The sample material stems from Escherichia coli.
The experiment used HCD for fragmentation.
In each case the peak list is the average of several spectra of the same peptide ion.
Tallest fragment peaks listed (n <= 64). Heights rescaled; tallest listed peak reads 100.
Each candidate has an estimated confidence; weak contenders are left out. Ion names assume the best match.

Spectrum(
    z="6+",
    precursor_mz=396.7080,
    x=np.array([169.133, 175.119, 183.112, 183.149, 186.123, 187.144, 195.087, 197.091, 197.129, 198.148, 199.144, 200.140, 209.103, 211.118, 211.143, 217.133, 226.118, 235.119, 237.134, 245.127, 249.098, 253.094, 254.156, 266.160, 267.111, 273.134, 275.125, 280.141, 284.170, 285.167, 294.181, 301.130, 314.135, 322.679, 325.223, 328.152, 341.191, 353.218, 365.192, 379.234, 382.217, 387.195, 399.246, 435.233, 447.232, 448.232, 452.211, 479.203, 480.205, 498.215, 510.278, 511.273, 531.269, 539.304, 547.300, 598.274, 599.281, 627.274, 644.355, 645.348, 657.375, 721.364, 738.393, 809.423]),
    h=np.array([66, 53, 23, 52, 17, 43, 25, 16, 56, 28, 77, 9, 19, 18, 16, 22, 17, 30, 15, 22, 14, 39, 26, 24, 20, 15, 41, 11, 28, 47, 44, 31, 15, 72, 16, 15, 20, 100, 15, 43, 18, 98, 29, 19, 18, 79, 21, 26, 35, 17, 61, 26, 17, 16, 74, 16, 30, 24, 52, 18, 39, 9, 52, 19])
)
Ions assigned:
| m/z | ion |
|---|---|
| 266.160 | y2-H2O |
| 284.170 | y2 |
| 285.167 | b3 |
| 365.192 | b4-NH3 |
| 382.217 | b4 |
| 447.232 | y3 |
| 510.278 | b5 |
| 511.273 | b5 13C |
| 657.375 | y5 |
| 721.364 | b7-NH3 |
| 738.393 | b7 |
| 809.423 | b8 |
Rank 1: GARPQIDANLAAHHHEPLYHK - 0.90
PTMs: none
Molecular formula: C105H159N35O29
Matched intensity: 17%
Source protein: Amino-acid acetyltransferase (argA, P0A6C5)
Residues: 64-84
Species: Escherichia coli
Order not fixed by the main ion series: G1-R3, I6-D7, N9-E16, P17-L18, H20-K21